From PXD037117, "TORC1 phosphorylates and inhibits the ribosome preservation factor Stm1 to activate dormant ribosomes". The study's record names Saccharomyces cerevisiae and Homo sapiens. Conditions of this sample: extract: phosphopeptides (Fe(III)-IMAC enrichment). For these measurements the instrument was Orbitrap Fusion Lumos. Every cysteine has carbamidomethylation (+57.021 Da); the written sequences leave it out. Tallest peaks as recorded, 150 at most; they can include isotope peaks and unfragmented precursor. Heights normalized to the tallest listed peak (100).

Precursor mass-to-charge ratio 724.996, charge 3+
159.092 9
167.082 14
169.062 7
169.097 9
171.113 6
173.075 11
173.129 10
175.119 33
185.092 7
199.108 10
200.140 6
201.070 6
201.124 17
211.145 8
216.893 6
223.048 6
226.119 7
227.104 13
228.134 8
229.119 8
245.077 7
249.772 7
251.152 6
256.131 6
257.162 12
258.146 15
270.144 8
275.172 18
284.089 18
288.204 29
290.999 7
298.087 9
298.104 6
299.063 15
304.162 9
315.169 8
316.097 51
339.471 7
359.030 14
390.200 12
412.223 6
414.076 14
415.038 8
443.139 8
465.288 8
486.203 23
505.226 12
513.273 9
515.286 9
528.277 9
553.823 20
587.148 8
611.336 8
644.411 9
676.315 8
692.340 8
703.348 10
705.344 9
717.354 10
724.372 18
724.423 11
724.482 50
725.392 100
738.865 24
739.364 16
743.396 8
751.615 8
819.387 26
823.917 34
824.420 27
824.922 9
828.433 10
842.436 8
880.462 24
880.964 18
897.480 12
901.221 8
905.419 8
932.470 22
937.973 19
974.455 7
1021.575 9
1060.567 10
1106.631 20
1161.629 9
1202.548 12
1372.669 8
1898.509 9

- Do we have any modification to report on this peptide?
  Yes. On the peptide: phosphorylation on S1.

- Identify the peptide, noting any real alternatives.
  S(ph)MDLGIADETKLNTVDDQK [99%]

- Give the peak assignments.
  b2-H3PO4 201.070, y2-H2O 257.162, y2-NH3 258.146, y2 275.172, int. NTV 315.169, b3-H3PO4 316.097, y3 390.200, b3 414.076, b5-H3PO4 486.203, y4 505.226, parent-H3PO4+++ 692.340, y12++ 703.348, y6 705.344, y13++ 738.865, y13++ isotope 739.364, y7 819.387, y15++ 823.917, y15++ isotope 824.420, y15++ 2nd isotope 824.922, y16++ 880.462, y16++ isotope 880.964, y8 932.470, y17++ 937.973, y9 1060.567

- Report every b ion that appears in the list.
  b3.

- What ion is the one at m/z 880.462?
  That's y16++ at m/z 880.462, in other words the last 16 residues (LGIADETKLNTVDDQK), charge 2+.

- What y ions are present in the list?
  y2, y3, y4, y6, y7, y8, y9, y12, y13, y15, y16 and y17.